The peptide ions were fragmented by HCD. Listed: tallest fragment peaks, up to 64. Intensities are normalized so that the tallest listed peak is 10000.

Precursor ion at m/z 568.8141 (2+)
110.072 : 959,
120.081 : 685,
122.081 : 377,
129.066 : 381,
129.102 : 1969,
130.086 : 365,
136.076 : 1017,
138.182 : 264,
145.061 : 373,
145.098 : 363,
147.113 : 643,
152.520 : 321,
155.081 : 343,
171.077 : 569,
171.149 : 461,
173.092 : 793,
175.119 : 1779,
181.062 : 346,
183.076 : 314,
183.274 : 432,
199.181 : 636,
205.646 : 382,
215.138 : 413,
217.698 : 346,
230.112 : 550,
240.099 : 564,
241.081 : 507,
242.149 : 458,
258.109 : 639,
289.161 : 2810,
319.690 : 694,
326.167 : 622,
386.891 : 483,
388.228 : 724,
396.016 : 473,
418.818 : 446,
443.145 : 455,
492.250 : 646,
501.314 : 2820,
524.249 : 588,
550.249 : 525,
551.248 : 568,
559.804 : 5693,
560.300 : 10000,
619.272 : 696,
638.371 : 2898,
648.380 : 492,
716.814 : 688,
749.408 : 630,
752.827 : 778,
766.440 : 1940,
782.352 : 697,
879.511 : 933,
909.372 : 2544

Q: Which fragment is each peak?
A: 110.072 [imm(H)], 175.119 [y1], 230.112 [a2], 240.099 [b2-H2O], 241.081 [b2-NH3], 242.149 [internal IQ], 258.109 [b2], 289.161 [y2], 319.690 [y5^2], 388.228 [y3], 501.314 [y4], 559.804 [prec-H2O^2], 560.300 [prec-NH3^2], 638.371 [y5], 766.440 [y6], 879.511 [y7]

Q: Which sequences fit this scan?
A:
* QEIQHIVNR | 0.99

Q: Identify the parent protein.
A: CCR4-NOT transcription complex subunit 1 (CNOT1, A5YKK6), residues 30 to 38.

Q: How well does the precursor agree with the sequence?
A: Using the theoretical m/z of 568.8122, one obtains an error of +3.4 ppm.

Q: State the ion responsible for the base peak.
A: That's prec-NH3^2 at m/z 560.300, in other words the whole peptide after loss of ammonia.